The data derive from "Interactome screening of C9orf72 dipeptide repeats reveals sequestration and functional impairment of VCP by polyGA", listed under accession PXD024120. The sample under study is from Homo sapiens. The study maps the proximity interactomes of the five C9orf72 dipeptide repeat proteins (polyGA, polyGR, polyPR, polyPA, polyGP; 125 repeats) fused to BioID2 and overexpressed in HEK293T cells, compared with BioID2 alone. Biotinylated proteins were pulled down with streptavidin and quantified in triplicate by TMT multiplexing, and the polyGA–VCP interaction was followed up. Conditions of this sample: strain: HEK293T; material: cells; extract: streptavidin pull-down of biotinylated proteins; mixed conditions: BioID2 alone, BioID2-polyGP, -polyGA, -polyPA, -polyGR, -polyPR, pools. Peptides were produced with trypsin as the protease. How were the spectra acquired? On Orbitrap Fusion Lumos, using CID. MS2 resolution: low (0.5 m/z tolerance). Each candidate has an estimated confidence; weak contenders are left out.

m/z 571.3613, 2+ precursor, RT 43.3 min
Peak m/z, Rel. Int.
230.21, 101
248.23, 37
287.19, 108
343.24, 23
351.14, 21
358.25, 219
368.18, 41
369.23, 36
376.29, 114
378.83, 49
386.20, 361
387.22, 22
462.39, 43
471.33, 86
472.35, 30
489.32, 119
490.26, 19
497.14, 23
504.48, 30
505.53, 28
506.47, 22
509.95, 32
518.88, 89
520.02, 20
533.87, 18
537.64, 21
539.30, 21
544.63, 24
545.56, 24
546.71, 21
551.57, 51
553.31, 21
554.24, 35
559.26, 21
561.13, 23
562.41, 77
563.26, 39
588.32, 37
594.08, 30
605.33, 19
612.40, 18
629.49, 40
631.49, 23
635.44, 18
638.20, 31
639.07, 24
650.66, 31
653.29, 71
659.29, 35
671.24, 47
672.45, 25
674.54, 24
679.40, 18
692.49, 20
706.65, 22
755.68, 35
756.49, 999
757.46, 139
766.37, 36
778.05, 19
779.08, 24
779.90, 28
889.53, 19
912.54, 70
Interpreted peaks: 376.29 [y1+ +K[+229.1629]]; 489.32 [y2+ +L]; 588.32 [y3+ +V]; 756.49 [y5+ +PA]; 912.54 [y7+ +GV]; 230.21 [b2+ +TQ]; 287.19 [b3+ +G]; 386.20 [b4+ +V]; 554.24 [b6+ +PA]; 653.29 [b7+ +V]; 766.37 [b8+ +L]; 358.25 [y1-H2O+]; 471.33 [y2-H2O+]; 368.18 [b4-H2O+]; 387.22 [b4+ isotope]; 490.26 [y2+ isotope]; 757.46 [y5+ isotope]
Shortlist:
- TQGVPAVLK[+229.1629] [0.99]
PTMs: a TMT 6/10/11-plex tag on K9
Molecular formula: C49[13C]4H93N12[15N]O14
Calculated monoisotopic mass: 1140.7069 Da
Cleavages seen: 6 of 8
From protein: Host cell factor 1 (HCFC1, P51610)
Neutral mass: 1140.708 Da